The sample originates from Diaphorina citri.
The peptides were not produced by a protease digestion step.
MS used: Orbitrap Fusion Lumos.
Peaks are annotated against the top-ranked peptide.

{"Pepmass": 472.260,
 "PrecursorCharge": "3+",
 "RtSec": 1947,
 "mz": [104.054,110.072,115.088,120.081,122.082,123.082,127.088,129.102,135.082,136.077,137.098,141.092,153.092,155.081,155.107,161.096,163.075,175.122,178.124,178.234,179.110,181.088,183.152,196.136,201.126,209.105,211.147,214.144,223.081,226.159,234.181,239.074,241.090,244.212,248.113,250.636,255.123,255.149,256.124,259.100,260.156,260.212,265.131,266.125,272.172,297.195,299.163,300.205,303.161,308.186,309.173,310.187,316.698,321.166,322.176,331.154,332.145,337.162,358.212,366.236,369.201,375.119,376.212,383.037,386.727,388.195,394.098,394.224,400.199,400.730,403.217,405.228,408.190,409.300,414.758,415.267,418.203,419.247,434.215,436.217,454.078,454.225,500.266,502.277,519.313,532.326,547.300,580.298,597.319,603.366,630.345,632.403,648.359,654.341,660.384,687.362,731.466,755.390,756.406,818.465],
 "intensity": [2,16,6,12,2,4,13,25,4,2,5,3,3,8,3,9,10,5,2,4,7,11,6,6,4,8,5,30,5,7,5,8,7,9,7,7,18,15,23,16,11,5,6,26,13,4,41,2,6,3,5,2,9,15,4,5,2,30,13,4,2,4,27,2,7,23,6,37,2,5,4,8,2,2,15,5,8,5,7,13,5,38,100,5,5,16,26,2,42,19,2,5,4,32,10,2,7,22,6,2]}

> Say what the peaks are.
104.054 immonium M | 110.072 immonium H | 175.122 y1 | 248.113 b3-H2O | 250.636 y4++ | 255.149 y2-NH3 | 266.125 b3 | 272.172 y2 | 299.163 y5++ | 337.162 b4 | 403.217 y3 | 434.215 b5 | 500.266 y4 | 547.300 b6 | 580.298 y5-NH3 | 597.319 y5 | 654.341 y6 | 660.384 b7 | 755.390 y7

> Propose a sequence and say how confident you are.
1) GAHAPLLTGPPMPR - 0.99

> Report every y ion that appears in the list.
y1, y2, y3, y4, y5, y6 and y7.

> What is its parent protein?
Uncharacterized protein LOC103513784 (LOC103513784, A0A1S3DAC5), residues 101 to 114 (other genes whose proteins hold it: 1).